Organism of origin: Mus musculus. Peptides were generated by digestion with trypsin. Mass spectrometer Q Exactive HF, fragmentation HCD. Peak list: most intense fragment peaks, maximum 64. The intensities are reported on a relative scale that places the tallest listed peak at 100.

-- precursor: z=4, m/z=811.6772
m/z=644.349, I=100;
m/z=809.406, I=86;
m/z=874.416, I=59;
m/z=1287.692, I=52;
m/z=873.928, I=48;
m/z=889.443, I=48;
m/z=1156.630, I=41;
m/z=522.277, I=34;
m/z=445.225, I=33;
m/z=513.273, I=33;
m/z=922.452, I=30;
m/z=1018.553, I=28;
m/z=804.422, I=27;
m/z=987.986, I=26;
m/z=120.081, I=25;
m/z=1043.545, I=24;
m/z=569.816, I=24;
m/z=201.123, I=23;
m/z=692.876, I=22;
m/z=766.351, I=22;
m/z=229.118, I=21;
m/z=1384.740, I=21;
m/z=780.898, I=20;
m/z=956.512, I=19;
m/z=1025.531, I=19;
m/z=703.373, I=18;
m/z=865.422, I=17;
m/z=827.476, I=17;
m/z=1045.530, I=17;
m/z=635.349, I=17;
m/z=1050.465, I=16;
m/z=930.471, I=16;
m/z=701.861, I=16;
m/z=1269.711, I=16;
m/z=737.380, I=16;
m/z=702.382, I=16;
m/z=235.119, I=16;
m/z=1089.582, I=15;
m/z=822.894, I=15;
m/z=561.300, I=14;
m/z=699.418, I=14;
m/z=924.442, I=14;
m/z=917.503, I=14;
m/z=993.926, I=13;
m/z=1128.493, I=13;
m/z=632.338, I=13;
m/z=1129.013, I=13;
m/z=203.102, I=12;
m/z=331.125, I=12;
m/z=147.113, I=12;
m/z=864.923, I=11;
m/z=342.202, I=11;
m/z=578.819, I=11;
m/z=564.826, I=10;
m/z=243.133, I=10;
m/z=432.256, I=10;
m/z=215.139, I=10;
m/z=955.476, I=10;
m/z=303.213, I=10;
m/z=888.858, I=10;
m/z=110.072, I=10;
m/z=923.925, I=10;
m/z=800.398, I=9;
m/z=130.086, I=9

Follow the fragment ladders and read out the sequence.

From precursor m/z 811.6772 and charge 4+, the neutral mass comes to 3242.680 Da.

y ladder as read from the C-terminus, with water plus a proton (19.018) as the base:
y1 147.113: +128.095 = K
y2 303.213: +156.100 = R
y3 432.256: +129.043 = E
y4 561.300: +129.044 = E
y5 632.338: +71.038 = A
y6 703.373: +71.035 = A
y7 804.422: +101.049 = T
y8 917.503: +113.081 = L/I
y9 1018.553: +101.050 = T
y10 1089.582: +71.029 = A
y12 1287.692: +198.110 = a gap, perhaps P + T
Gap between the last y ion and the whole peptide (MH+): 1955.99 = an open gap

For the b series, read from the N-terminus and start from a proton (1.007):
b2 203.102: +202.095 = a gap, perhaps A + M, or C + V, or T + T
b ion 699.418: +496.316 = an open gap
b ion 827.476: +128.058 = Q
b ion 956.512: +129.036 = E
b ion 1043.545: +87.033 = S
b ion 1156.630: +113.085 = L/I
b ion 1269.711: +113.081 = L/I
b ion 1384.740: +115.029 = D

The complement of y 1287.692 lies 572.26 from b 1384.740: an open gap

From these steps alone: [gap 202.095][gap 496.316]QESLLD[gap 572.26][gap 198.110]ATLTAAEERK. I and L are not distinguished.

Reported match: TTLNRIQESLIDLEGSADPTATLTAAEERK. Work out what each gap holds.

- TT: calculated 202.095, observed 202.095
- LNRI: calculated 496.312, observed 496.316
- LEGSAD: calculated 572.244, observed 572.26
- PT: calculated 198.100, observed 198.110
Total: 3242.663 Da calculated, 3242.680 Da from the precursor.

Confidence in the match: 0.90
Annotation:
130.09 y(1)-17
147.11 y(1)
201.12 SL internal
203.10 b(2)
215.14 TL internal
229.12 ID internal
243.13 LE internal
303.21 y(2)
331.13 GSAD internal
342.20 LID internal
432.26 y(3)
513.27 b(9)-18^2
522.28 b(9)^2
561.30 y(4)
569.82 b(10)-18^2
578.82 b(10)^2
632.34 y(5)
644.35 y(12)^2
692.88 b(12)^2
699.42 b(6)
701.86 y(13)^2
703.37 y(6)
737.38 y(14)^2
780.90 y(15)^2
800.40 y(16)-18^2
804.42 y(7)
809.41 y(16)^2
827.48 b(7)
864.92 y(17)-18^2
865.42 y(17)-17^2
873.93 y(17)^2
917.50 y(8)
930.47 y(18)^2
956.51 b(8)
987.99 y(19)^2
1018.55 y(9)
1025.53 b(9)-18
1043.55 b(9)
1089.58 y(10)
1156.63 b(10)
1269.71 b(11)
1287.69 y(12)
1384.74 b(12)